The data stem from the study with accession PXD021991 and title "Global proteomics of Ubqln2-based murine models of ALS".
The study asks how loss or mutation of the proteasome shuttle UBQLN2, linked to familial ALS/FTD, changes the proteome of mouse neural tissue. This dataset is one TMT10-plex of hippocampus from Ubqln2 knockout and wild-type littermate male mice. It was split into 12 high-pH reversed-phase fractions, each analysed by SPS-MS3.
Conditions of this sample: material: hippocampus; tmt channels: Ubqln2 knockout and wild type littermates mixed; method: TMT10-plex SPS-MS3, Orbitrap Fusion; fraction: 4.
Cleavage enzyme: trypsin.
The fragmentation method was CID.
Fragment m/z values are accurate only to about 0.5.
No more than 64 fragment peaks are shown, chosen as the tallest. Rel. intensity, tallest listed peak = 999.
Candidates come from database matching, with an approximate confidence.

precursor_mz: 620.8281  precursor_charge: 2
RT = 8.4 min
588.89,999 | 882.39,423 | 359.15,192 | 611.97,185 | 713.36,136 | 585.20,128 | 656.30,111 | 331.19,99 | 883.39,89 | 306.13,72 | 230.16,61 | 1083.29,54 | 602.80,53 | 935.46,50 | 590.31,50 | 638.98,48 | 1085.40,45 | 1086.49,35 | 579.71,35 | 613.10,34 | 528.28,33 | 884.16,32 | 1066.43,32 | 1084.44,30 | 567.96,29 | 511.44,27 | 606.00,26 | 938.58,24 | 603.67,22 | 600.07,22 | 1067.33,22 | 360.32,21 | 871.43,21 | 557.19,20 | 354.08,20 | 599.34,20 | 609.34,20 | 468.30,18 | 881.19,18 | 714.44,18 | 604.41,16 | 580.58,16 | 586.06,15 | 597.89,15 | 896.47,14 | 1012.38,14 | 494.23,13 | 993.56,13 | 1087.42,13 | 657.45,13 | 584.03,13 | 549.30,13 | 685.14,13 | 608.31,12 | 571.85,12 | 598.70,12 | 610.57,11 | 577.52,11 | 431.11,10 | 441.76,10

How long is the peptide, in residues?
Length: 9 residues.

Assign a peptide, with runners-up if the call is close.
(tmt)-EPEQPAGQR
Certainty: confident

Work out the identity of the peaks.
528.28 y5 | 656.30 y6 | 882.39 y8 | 359.15 b1 | 585.20 b3 | 713.36 b4 | 1066.43 b8 | 331.19 a1 | 557.19 a3 | 611.97 precursor-H2O++ | 360.32 b1 13C | 586.06 b3 13C | 657.45 y6 13C | 714.44 b4 13C | 883.39 y8 13C | 1067.33 b8 13C

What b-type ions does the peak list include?
b1, b3, b4 and b8.

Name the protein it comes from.
Guanine nucleotide exchange factor VAV3 (Vav3, Q9R0C8, Mus musculus), residues 768 to 776.

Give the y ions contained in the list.
y5, y6 and y8.